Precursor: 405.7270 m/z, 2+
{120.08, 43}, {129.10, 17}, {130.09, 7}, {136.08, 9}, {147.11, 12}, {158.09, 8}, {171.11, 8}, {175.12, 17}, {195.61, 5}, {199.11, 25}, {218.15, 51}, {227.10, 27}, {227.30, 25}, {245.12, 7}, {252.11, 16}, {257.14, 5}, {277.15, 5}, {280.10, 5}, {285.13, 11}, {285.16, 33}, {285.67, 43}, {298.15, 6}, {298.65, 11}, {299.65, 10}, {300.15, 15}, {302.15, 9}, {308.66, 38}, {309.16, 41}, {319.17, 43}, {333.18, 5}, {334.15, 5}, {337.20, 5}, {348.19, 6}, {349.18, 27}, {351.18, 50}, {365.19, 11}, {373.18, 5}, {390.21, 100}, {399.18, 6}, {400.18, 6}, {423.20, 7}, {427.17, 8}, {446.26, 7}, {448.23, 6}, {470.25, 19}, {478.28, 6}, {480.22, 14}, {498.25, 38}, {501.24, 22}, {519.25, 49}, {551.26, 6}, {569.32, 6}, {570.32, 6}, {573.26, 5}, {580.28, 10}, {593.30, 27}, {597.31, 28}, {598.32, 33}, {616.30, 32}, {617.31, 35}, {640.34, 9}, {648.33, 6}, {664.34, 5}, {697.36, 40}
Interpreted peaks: 129.10 y1-H2O, 130.09 y1-NH3, 147.11 y1, 171.11 b2, 218.15 y2, 333.18 y3, 337.20 a4, 349.18 y7 2+, 365.19 b4, 446.26 y4, 478.28 b5, 593.30 b6, 640.34 y6, 664.34 b7, 697.36 y7
ID: LGGHLDAK
Certainty: near certain, 99%
Mods: none
Chemical formula: C35H59N11O11
Calculated mass: 809.4396 Da
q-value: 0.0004
Specificity: one end was not made by the enzyme
Residues whose order the peaks leave open: G3-H4

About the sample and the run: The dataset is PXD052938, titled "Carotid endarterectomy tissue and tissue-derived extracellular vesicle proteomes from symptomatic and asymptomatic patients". The sample under study is from Homo sapiens. The proteins underwent trypsin digestion. How were the spectra acquired? On Orbitrap Exploris 480, using HCD.